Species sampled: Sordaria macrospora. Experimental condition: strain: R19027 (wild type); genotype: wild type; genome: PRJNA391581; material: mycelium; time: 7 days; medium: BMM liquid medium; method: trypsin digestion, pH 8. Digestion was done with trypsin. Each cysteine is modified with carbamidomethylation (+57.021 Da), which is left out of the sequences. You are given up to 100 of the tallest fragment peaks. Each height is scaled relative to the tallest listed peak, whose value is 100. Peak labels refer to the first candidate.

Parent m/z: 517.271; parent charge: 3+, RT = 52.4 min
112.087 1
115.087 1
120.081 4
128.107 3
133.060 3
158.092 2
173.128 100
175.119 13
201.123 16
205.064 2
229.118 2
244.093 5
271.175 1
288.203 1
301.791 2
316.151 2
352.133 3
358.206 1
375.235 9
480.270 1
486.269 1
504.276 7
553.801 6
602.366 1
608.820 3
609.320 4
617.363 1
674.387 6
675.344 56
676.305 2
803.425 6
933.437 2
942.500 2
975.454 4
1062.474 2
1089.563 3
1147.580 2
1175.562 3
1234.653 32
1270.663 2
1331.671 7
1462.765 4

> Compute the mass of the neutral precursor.
A neutral mass of 1548.791 Da follows from (m/z − 1.00728) × 3.

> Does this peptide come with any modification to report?
The answer is no.

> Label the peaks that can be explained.
175.12 is y1 | 288.20 is y2 | 375.24 is y3 | 504.28 is y4 | 617.36 is y5 | 674.39 is y6 | 803.43 is y7 | 480.27 is y8++ | 553.80 is y9++ | 1234.65 is y10 | 675.34 is y11++ | 1462.77 is y12 | 201.12 is b2 | 316.15 is b3 | 933.44 is b8 | 1175.56 is b10 | 158.09 is y1-NH3 | 271.18 is y2-NH3 | 358.21 is y3-NH3 | 486.27 is y4-H2O | 942.50 is y8-NH3 | 1089.56 is y9-NH3 | 608.82 is y10-H2O++ | 609.32 is y10-NH3++ | 1331.67 is y11-H2O | 173.13 is a2 | 1147.58 is a10 | 229.12 is internal LD | 244.09 is internal DQ | 112.09 is immonium R-NH3 | 120.08 is immonium F

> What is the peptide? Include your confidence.
SLDQFREGLESLR - 99%